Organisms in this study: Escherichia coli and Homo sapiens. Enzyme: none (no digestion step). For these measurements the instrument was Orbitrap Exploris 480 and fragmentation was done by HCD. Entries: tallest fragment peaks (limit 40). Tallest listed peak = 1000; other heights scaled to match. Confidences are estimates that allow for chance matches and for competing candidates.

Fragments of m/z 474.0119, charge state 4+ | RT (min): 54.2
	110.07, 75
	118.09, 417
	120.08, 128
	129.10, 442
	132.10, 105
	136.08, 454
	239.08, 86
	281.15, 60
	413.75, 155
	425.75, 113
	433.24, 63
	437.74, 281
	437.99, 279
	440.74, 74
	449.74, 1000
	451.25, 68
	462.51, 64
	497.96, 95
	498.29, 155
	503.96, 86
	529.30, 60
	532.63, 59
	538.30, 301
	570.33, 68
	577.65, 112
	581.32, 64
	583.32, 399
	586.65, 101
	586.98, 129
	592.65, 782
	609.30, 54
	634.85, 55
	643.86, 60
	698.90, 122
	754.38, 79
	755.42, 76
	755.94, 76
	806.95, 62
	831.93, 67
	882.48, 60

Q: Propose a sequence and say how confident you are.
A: EREIVRDIKEKLCYV
Confidence: near certain, 99%
Also possible: -

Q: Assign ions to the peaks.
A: 118.09 (y1), 136.08 (imm(Y)), 281.15 (y2), 440.74 (b7-H2O^2), 449.74 (b7^2), 498.29 (y8^2), 503.96 (b12^3), 538.30 (b13^3), 570.33 (b9^2), 592.65 (b14^3), 634.85 (b10^2), 698.90 (b11^2), 754.38 (y6), 806.95 (b13^2), 882.48 (y7)

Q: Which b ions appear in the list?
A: b7, b9, b10, b11, b12, b13 and b14.